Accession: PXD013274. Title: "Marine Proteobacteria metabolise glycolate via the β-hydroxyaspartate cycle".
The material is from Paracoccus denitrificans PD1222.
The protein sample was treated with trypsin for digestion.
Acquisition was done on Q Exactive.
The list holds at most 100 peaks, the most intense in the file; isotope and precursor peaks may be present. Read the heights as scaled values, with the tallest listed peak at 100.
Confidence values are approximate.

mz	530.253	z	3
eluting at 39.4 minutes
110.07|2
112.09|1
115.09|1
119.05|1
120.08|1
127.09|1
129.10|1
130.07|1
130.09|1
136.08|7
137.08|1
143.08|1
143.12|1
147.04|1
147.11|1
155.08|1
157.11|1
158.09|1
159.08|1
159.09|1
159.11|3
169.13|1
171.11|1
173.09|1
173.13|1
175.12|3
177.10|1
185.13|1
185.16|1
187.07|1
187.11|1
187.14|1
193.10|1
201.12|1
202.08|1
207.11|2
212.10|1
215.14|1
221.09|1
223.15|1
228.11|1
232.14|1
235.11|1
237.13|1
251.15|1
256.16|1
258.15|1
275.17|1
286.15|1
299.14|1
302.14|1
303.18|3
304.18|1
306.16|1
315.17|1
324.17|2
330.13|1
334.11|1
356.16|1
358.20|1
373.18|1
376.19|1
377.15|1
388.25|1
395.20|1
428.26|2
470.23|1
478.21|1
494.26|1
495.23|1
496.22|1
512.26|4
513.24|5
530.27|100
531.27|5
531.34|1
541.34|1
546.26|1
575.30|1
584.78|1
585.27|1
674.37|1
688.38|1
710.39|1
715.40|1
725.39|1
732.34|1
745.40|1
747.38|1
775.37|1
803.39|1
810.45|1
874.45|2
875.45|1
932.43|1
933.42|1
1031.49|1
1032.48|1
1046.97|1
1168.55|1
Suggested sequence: YASVHVEAWQDQR (confidence 0.99)
Monoisotopic mass: 1587.7430 Da
Explained intensity: 18%
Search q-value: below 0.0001
Source protein: Thioesterase superfamily protein (Pden_2864, A1B604)
Residues: 138-150
Neutral mass: 1587.737 Da
Residues whose order the peaks leave open: Y1-A2, S3-V4, Q10-D11
Fragment ions:
136.08 → imm Y
513.24 → b9-H2O^2+
175.12 → y1
303.18 → y2
110.07 → imm H
207.11 → a2
324.17 → internal SVH
932.43 → y7
803.39 → y6
1031.49 → y8
159.09 → imm W
158.09 → y1-NH3
546.26 → y4
584.78 → y9^2+
235.11 → b2
258.15 → internal ASV
157.11 → y1-H2O
395.20 → internal ASVH
137.08 → imm Y isotope
306.16 → internal SVH-H2O
732.34 → y5
1168.55 → y9
286.15 → y2-NH3
112.09 → imm R-NH3
304.18 → y2 isotope
Another precursor seems to contribute: SVDAM(+15.99)IPVGR (2+, m/z 530.78): b2 187.11, y2 232.14, b3 302.14, y4 428.26, y5 541.34, y6 688.38, y8 874.45